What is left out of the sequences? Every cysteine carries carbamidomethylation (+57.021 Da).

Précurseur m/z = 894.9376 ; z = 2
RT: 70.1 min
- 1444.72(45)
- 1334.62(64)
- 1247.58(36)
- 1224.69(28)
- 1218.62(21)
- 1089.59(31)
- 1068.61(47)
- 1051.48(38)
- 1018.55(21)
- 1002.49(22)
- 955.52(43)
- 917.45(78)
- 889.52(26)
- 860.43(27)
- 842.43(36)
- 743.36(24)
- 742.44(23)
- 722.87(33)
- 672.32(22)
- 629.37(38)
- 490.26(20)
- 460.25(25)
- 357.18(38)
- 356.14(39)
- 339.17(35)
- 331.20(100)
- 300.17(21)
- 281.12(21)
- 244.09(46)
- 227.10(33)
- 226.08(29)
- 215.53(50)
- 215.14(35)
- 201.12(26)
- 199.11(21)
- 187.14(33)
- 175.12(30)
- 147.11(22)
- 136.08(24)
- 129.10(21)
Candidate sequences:
* ENTPEEAEFLANLPSK, 99%
PTMs: none
Molecular formula: C78H121N19O29
Calculated monoisotopic mass: 1787.8578 Da
Precursor mass error: +1.6 ppm
Share of listed intensity explained: 36%
Backbone bonds with an ion: 10 of 15
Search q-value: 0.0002
Neutral mass: 1787.861 Da
Matched peaks: y1-H2O (129.10), y1 (147.11), b2-H2O (226.08), b2 (244.09), y3 (331.20), int PEE (356.14), y6 (629.37), y13²⁺ (722.87), y7 (742.44), y8 (889.52), y9 (1018.55), y10 (1089.59), y11 (1218.62), y13 (1444.72)

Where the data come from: Protease used: trypsin. Instrument = Q Exactive HF-X; fragmentation = HCD.